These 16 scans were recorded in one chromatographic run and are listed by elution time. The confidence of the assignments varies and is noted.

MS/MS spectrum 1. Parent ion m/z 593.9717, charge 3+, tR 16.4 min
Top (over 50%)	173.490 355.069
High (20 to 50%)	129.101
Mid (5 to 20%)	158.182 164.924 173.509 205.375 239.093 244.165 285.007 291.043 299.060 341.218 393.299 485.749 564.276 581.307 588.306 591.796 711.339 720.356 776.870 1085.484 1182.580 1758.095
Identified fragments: 129.101 = y1-H2O, 341.218 = y3, 711.339 = b13-H2O++, 485.749 = y9++, 588.306 = precursor-NH3+++, 591.796 = y11++, 581.307 = b5-NH3, 244.165 = y2, 1182.580 = y11, 776.870 = y14++, 720.356 = b13++
Top hit: KVNQQPN(+0.98)ANDKNSPPK [75%]; or KVNQQPNANDKN(+0.98)SPPK [5%]; or KVNQQPNAN(+0.98)DKNSPPK [5%]
The site of the modification is ambiguous.

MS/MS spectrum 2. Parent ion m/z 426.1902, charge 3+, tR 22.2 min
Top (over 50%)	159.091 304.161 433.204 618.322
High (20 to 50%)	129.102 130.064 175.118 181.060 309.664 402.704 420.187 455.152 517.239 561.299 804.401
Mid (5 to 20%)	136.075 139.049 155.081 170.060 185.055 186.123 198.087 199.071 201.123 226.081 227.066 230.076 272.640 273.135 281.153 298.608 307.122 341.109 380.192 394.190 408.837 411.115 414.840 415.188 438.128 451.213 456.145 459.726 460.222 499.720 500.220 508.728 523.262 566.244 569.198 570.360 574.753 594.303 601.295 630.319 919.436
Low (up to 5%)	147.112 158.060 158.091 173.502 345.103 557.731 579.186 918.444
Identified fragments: 618.322 = y5, 433.204 = y3, 159.091 = W immonium, 304.161 = y2, 175.118 = y1, 804.401 = y6, 561.299 = y4, 402.704 = y6++, 517.239 = y8++, 420.187 = precursor-H2O+++, 309.664 = y5++, 455.152 = b4-H2O, 227.066 = b2-NH3, 459.726 = y7++, 230.076 = int(N(+0.98)N), 451.213 = y7-NH3++, 508.728 = y8-NH3++, 341.109 = b3-H2O, 226.081 = b2-H2O, 394.190 = y6-NH3++, 566.244 = y9-NH3++, 186.123 = int(GK), 601.295 = y5-NH3, 281.153 = y4++, 574.753 = y9++, 272.640 = y4-NH3++, 158.091 = y1-NH3, 918.444 = y7, 345.103 = int(DN(+0.98)N)
Top hit: QDN(+0.98)NWGKEER [75%]; or QDNN(+0.98)WGKEER [20%]
The site of the modification is ambiguous.

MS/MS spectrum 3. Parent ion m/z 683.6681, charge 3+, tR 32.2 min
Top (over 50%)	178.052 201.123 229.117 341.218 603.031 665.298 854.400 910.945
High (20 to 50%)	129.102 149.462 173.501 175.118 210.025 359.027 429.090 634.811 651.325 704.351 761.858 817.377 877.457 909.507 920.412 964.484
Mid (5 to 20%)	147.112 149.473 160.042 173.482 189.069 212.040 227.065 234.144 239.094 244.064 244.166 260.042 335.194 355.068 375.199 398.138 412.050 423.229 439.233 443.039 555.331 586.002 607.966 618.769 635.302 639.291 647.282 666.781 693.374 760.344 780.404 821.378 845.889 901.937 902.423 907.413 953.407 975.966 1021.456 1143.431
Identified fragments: 341.218 = y3, 229.117 = b2, 910.945 = y18++, 201.123 = a2, 854.400 = y17++, 761.858 = y15++, 129.102 = y1-H2O, 877.457 = y9, 964.484 = y10, 704.351 = y14++, 817.377 = y16-NH3++, 845.889 = b17-H2O++, 635.302 = b12++, 693.374 = y7, 901.937 = y18-H2O++, 147.112 = y1, 244.166 = y2, 439.233 = y9++, 902.423 = y18-NH3++, 780.404 = y8
Top hit: VELGQN(+0.98)GEEKSPSGASHPPK [98%]

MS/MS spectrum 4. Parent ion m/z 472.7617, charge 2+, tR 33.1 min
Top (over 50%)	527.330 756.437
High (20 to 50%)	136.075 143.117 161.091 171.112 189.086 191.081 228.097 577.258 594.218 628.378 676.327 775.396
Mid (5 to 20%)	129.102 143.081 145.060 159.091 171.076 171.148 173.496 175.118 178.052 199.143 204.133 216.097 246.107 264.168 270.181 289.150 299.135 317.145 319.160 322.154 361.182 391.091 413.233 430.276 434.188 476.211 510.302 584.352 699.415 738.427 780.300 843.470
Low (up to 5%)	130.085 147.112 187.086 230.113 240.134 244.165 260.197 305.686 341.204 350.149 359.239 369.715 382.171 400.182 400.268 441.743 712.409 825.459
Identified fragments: 527.330 = y5, 756.437 = y8, 161.091 = a2, 628.378 = y6, 189.086 = b2, 228.097 = b3-H2O, 175.118 = y1, 699.415 = y7, 264.168 = y5++, 843.470 = y9, 246.107 = b3, 171.076 = b2-H2O, 143.081 = int(AA), 430.276 = y4, 738.427 = y8-H2O, 317.145 = b4, 510.302 = y5-NH3, 413.233 = y9-H2O++, 145.060 = int(SG), 216.097 = int(SGA), 299.135 = b4-H2O, 289.150 = a4, 359.239 = y3, 825.459 = y9-H2O, 240.134 = int(PAA), 369.715 = y8-H2O++, 400.182 = b5-H2O, 341.204 = y7-H2O++, 230.113 = int(GAT), 305.686 = y6-H2O++
Top hit: TSGATPAAIR [99%]

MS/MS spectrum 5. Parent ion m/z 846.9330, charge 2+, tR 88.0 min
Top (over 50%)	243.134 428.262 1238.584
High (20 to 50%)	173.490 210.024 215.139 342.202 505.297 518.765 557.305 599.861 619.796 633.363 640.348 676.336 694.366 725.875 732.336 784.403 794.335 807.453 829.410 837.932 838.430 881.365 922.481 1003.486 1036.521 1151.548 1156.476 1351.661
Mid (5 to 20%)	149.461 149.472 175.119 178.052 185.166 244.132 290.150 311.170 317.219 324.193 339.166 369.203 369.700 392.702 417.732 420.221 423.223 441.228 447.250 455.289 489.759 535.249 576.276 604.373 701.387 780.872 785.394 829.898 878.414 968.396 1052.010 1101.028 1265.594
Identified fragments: 428.262 = y4, 1238.584 = y11, 243.134 = b2, 1151.548 = y10, 619.796 = y11++, 342.202 = b3, 215.139 = a2, 838.430 = precursor-NH3++, 807.453 = y7, 1036.521 = y9, 676.336 = y12++, 1351.661 = y12, 725.875 = y13++, 557.305 = y5, 694.366 = y6, 922.481 = y8, 518.765 = y9++, 837.932 = precursor-H2O++, 576.276 = y10++, 175.119 = y1, 324.193 = b3-H2O, 455.289 = b4, 1265.594 = b11
Top hit: ELVLSN(+0.98)NDLHEPGVR [99%]

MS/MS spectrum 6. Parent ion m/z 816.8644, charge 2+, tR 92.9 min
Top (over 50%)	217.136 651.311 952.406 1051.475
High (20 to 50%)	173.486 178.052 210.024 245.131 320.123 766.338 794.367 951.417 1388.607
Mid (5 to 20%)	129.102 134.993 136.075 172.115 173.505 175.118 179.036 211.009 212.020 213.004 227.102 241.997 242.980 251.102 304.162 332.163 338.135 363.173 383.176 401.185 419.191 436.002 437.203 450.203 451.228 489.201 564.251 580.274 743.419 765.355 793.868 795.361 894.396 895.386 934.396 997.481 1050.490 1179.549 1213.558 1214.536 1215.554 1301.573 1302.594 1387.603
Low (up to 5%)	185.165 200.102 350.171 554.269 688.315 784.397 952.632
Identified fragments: 952.406 = y8, 217.136 = a2, 1051.475 = y9, 651.311 = y5, 1388.607 = y12, 245.131 = b2, 766.338 = y6, 320.123 = int(SSY-H2O), 136.075 = Y immonium, 332.163 = b3, 1214.536 = y10, 175.118 = y1, 338.135 = int(SSY), 451.228 = y3, 895.386 = y7, 1301.573 = y11, 580.274 = y4, 419.191 = b4, 437.203 = int(SSYV), 401.185 = b4-H2O, 564.251 = b5-H2O, 251.102 = int(SY), 304.162 = y2, 934.396 = y8-H2O, 350.171 = int(SYV)
Top hit: MISSYVGEN(+0.98)AEFER [98%]

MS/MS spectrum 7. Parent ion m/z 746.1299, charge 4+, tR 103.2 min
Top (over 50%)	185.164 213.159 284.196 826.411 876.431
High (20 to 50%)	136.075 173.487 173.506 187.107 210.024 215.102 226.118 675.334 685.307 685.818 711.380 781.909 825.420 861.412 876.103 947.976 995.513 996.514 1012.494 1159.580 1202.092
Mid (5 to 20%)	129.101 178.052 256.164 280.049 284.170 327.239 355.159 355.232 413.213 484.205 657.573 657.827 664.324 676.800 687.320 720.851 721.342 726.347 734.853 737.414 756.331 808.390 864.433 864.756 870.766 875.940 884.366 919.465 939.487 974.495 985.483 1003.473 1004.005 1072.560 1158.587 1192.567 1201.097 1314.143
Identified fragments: 185.164 = a2, 213.159 = b2, 876.431 = y23+++, 826.411 = y7, 284.196 = b3, 996.514 = y9, 187.107 = int(DV-CO), 226.118 = int(PQ), 136.075 = Y immonium, 1159.580 = y10, 711.380 = y6, 215.102 = int(DV), 675.334 = b13-NH3++, 1192.567 = y21-H2O++, 129.101 = y1-H2O, 939.487 = y8, 355.159 = int(PQE), 284.170 = y2, 413.213 = y3, 355.232 = b4, 484.205 = int(PQEE), 808.390 = y14++, 327.239 = a4, 256.164 = int(LAA), 1314.143 = y23++
Top hit: VLAAPQEESNAQKIEDVYGLN(+0.98)GQIEHK [60%]; or VLAAPQEESNAQKIEDVYGLNGQIEHK picked at isotope +1 [15%]
Deamidation and a 13C precursor both add about 1 Da.

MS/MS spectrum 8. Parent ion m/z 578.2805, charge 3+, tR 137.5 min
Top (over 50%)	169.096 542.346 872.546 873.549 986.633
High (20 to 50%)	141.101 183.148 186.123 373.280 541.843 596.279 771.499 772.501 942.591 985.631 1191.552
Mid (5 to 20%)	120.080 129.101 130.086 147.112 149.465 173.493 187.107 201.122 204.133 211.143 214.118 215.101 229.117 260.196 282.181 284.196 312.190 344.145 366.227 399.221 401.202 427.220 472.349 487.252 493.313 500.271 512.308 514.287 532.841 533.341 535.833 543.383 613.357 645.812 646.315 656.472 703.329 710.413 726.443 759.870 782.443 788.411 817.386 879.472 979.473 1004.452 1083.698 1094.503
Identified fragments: 596.279 = y11++, 186.123 = y2-H2O, 1191.552 = y11, 147.112 = y1, 187.107 = a2, 129.101 = y1-H2O, 215.101 = b2, 703.329 = y13++, 759.870 = y14++, 646.315 = y12++ M+1, 1004.452 = b9, 487.252 = y5, 817.386 = y15++, 979.473 = y9, 645.812 = y12++, 130.086 = y1-NH3, 204.133 = y2, 1094.503 = y10
Top hit: VDIDVPDLDIEGPEGK plus a sodium ion in place of a proton (+21.982 Da), site not determined [90%]

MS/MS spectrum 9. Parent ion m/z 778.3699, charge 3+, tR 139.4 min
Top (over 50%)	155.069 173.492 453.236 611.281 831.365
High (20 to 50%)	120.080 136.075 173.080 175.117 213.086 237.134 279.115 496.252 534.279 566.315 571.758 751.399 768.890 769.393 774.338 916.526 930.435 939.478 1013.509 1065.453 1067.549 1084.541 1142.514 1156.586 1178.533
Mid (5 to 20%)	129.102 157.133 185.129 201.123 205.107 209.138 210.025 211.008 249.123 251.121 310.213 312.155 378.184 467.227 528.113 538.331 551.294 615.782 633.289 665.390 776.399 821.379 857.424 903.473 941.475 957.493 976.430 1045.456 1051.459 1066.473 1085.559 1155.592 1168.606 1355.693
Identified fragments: 831.365 = y7, 611.281 = y5, 1142.514 = y10, 571.758 = y10++, 496.252 = y4, 930.435 = y8, 774.338 = y6, 120.080 = F immonium, 175.117 = y1, 939.478 = b10-H2O, 136.075 = Y immonium, 1045.456 = y9, 185.129 = b2, 157.133 = a2, 1066.473 = y20-NH3++, 312.155 = int(PDV), 957.493 = b10
Top hit: ALIESGLGTDFSPDVGYN(+0.98)GYTR [90%]

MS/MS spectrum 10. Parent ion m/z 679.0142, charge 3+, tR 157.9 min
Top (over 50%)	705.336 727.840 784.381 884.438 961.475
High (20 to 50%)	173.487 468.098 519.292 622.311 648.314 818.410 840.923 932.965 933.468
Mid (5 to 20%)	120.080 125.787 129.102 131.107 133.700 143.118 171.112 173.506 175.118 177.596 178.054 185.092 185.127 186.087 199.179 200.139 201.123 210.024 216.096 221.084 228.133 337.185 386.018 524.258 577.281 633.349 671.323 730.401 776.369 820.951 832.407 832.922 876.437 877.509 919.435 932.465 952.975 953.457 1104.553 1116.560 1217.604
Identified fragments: 784.381 = y14++, 705.336 = y6, 884.438 = y16++, 961.475 = y18++, 727.840 = y13++, 840.923 = y15++, 933.468 = y17++ M+1, 622.311 = y17+++, 932.965 = y17++, 648.314 = y5, 818.410 = y7, 932.465 = y8, 175.118 = y1, 171.112 = b2, 228.133 = int(LN), 832.407 = y15-NH3++, 201.123 = int(SI), 200.139 = int(LN-CO), 1217.604 = b12, 143.118 = a2, 337.185 = b4-H2O, 577.281 = y4, 185.092 = int(PS), 186.087 = int(AN), 185.127 = int(LA)
Top hit: IGPSILNSDLANLGAEC(+57.02)LR, carrying a sodium ion in place of a proton (+21.982 Da) at an undetermined site [90%]

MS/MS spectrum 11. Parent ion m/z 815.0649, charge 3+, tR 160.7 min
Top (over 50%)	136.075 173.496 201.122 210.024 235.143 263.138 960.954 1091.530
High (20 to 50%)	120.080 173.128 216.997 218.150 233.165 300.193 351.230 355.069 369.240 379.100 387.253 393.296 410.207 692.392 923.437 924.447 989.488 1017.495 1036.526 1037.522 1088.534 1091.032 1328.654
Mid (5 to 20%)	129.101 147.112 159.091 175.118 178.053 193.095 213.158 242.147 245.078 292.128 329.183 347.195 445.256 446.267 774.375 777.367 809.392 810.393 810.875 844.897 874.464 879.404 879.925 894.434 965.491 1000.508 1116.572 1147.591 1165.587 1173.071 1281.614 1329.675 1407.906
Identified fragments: 1091.530 = y20++ M+1, 263.138 = b2, 235.143 = a2, 960.954 = y18++, 136.075 = Y immonium, 201.122 = y2-NH3, 1091.032 = y20++, 120.080 = F immonium, 1017.495 = y19++, 410.207 = b3, 989.488 = y10, 218.150 = y2, 874.464 = y9, 879.404 = y17++, 147.112 = y1, 329.183 = y3-H2O, 347.195 = y3, 809.392 = precursor-NH3+++, 446.267 = y4, 129.101 = y1-H2O
Top hit: VYFIYEGYQGLVDGGSNIVEAK + a sodium ion in place of a proton (+21.982 Da) (site open) [40%]

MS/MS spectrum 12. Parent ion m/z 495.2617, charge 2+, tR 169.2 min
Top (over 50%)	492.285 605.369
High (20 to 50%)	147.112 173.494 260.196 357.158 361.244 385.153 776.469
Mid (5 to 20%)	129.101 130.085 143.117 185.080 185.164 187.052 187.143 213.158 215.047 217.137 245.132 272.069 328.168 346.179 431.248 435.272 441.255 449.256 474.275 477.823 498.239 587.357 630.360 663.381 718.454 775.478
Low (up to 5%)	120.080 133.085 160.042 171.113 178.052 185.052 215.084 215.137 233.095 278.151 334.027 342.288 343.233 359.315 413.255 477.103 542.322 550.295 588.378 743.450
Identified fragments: 605.369 = y5, 492.285 = y4, 361.244 = y3, 385.153 = b4, 357.158 = a4, 147.112 = y1, 260.196 = y2, 143.117 = int(GL-CO), 346.179 = int(LMT), 187.052 = a2, 328.168 = int(LMT-H2O), 215.047 = b2, 775.478 = y7, 498.239 = b5, 129.101 = y1-H2O, 130.085 = y1-NH3, 718.454 = y6, 474.275 = y4-H2O, 187.143 = int(TL-CO), 272.069 = b3, 217.137 = int(LM-CO), 587.357 = y5-H2O, 245.132 = int(LM), 171.113 = int(GL), 215.137 = int(TL), 215.084 = int(MT-H2O), 233.095 = int(MT), 343.233 = y3-H2O
Top hit: C(+39.99)AGLLMTLK [75%]

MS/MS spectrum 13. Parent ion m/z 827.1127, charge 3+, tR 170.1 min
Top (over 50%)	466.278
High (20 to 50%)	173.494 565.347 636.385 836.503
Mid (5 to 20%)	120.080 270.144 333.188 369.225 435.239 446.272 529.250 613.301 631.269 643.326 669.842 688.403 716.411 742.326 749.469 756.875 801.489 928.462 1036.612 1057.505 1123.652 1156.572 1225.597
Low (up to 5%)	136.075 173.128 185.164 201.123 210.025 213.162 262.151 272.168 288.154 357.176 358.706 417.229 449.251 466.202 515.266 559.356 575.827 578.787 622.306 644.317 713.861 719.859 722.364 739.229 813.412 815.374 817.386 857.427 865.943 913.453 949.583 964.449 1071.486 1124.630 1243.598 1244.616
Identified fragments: 466.278 = y4, 565.347 = y5, 636.385 = y6, 836.503 = y8, 1057.505 = b10, 749.469 = y7, 1156.572 = b11, 643.326 = b6, 1225.597 = b12-H2O, 928.462 = b9, 1123.652 = y11, 369.225 = y3, 1036.612 = y10, 270.144 = int(SLS-H2O), 515.266 = b5, 449.251 = y4-NH3, 1243.598 = b12, 185.164 = a2, 213.162 = b2, 201.123 = int(SL), 173.128 = int(SL-CO), 288.154 = int(SLS), 949.583 = y9, 815.374 = b8
Top hit: LVAC(+57.02)AQN(+0.98)GLEVSLSSLSLAVPPPR [95%]

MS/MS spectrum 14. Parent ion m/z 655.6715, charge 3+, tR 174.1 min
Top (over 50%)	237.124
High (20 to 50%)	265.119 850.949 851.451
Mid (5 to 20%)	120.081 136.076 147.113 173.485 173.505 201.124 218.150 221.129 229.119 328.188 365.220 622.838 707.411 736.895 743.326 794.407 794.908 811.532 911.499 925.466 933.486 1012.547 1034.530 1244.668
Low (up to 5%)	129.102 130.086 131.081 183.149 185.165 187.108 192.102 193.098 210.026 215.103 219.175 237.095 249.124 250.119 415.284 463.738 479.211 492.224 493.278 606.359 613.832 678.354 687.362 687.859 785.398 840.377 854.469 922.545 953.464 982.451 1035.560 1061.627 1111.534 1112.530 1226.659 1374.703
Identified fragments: 237.124 = a2, 851.451 = y15++ M+1, 850.949 = y15++, 265.119 = b2, 794.908 = y14++ M+1, 794.407 = y14++, 136.076 = Y immonium, 736.895 = y13++, 120.081 = F immonium, 221.129 = int(FT-CO), 707.411 = y6, 743.326 = b6, 147.113 = y1, 229.119 = int(LD), 365.220 = y3, 911.499 = y8, 1012.547 = y9, 218.150 = y2, 925.466 = a8, 201.124 = y2-NH3, 328.188 = int(LDV), 840.377 = b7, 953.464 = b8, 129.102 = y1-H2O, 606.359 = y5, 678.354 = y12-H2O++, 187.108 = int(DV-CO), 687.859 = y12++ M+1, 215.103 = int(DV), 687.362 = y12++, 130.086 = y1-NH3, 493.278 = y4, 1112.530 = b10 M+1, 249.124 = int(FT), 479.211 = int(LDVE(+21.98)), 1111.534 = b10, 785.398 = y14-H2O++, 854.469 = y7
Top hit: TYLDVEPITGFTLQFAK, carrying a sodium ion in place of a proton (+21.982 Da) at an undetermined site [90%]

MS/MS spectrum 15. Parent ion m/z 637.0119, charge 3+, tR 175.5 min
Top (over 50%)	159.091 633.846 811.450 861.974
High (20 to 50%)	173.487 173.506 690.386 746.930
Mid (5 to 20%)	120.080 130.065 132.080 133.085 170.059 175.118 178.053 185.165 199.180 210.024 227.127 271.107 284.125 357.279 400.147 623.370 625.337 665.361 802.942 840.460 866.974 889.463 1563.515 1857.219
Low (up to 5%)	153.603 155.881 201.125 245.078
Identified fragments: 811.450 = y13++, 861.974 = y14++, 633.846 = y10++, 159.091 = W immonium, 746.930 = y12++, 690.386 = y11++, 175.118 = y1, 802.942 = y13-NH3++, 625.337 = b5-H2O
Top hit: WTELLPLIQQYEVVR and a sodium ion in place of a proton (+21.982 Da), position not fixed by the fragments [40%]

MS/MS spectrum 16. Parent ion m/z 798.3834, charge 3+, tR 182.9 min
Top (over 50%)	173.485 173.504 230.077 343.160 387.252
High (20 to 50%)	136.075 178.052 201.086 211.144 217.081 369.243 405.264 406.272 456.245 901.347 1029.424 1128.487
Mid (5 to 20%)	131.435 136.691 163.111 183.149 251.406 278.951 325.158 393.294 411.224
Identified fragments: 343.160 = b3, 230.077 = b2, 456.245 = b4, 1128.487 = y11, 201.086 = y2-H2O, 901.347 = y9
Top hit: DNLIVPILEEEVQNSVSGESEA with a sodium ion in place of a proton (+21.982 Da) (unlocalised) [40%]

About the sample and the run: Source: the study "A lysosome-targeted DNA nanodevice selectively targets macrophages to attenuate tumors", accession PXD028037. Taxonomy: Mus musculus. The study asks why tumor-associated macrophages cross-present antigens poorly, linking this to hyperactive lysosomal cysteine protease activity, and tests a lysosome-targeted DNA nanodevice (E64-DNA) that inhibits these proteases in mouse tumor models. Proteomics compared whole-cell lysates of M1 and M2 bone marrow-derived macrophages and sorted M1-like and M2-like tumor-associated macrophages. The enzyme used for digestion was trypsin. For these measurements the instrument was Orbitrap Fusion Lumos and fragmentation was done by HCD.